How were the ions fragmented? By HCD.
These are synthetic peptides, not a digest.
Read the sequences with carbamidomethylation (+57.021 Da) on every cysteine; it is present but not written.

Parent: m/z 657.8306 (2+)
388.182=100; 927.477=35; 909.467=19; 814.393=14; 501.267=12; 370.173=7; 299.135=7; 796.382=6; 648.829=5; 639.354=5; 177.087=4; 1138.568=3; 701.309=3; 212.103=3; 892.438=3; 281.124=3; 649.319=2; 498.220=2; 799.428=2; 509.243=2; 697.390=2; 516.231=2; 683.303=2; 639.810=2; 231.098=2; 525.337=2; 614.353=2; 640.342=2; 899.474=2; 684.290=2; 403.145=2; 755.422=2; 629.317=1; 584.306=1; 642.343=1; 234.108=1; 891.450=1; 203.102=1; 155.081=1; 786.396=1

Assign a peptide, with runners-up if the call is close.
TEGDLGQLLPGGSA
Est. probability: 99%

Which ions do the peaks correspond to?
155.081 [int(PG)] | 177.087 [y(2)] | 203.102 [a(2)] | 212.103 [int(PGG)] | 231.098 [b(2)] | 234.108 [y(3)] | 299.135 [int(PGGS)] | 370.173 [y(5)-H2O] | 388.182 [y(5)] | 403.145 [b(4)] | 498.220 [b(5)-H2O] | 501.267 [y(6)] | 516.231 [b(5)] | 614.353 [y(7)] | 648.829 [p-H2O(2+)] | 649.319 [p-NH3(2+)] | 683.303 [b(7)-H2O] | 684.290 [b(7)-NH3] | 701.309 [b(7)] | 786.396 [a(8)] | 796.382 [b(8)-H2O] | 799.428 [y(9)] | 814.393 [b(8)] | 909.467 [b(9)-H2O] | 927.477 [b(9)] | 1138.568 [b(12)]

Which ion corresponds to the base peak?
Ion: y(5). m/z: 388.182. Corresponds to the last 5 residues (PGGSA), charge 1+.

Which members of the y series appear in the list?
y2, y3, y5, y6, y7 and y9.